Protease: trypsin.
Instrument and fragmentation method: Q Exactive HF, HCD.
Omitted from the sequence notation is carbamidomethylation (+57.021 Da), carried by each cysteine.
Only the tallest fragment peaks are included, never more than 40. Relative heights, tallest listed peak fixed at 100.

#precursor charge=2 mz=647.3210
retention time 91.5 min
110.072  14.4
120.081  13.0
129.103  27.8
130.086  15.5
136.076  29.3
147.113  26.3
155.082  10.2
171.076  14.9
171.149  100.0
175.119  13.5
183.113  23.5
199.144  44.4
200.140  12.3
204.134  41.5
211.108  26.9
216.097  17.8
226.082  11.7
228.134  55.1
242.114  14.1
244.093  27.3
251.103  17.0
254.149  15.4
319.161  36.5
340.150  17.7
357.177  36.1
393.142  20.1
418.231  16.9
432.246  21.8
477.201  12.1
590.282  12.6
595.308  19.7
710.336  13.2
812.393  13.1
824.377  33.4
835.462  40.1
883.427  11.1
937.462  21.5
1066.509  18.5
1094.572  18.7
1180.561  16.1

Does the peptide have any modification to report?
No modifications to list.

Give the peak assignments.
* 147.113 = y(1) +K
* 204.134 = y(2) +G
* 319.161 = y(3) +D
* 432.246 = y(4) +L
* 595.308 = y(5) +Y
* 710.336 = y(6) +D
* 824.377 = y(7) +N
* 937.462 = y(8) +L
* 1066.509 = y(9) +E
* 228.134 = b(2) +IN
* 357.177 = b(3) +E
* 129.103 = y(1)-H2O
* 130.086 = y(1)-NH3
* 211.108 = b(2)-NH3
* 340.150 = b(3)-NH3
* 200.140 = a(2)
* 216.097 = int. NE-CO
* 226.082 = int. NE-H2O
* 244.093 = int. NE
* 393.142 = int. NDY
* 136.076 = immonium Y

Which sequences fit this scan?
* INELNDYLDGK (0.99)

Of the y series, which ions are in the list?
y1, y2, y3, y4, y5, y6, y7, y8 and y9.

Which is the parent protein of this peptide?
Aminopeptidase-like protein AC3.5 (AC3.5, Q17405, Caenorhabditis elegans), residues 1063 to 1073.

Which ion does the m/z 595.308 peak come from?
The peak at m/z 595.308 is y(5): the last 5 residues (YLDGK), charge 1+.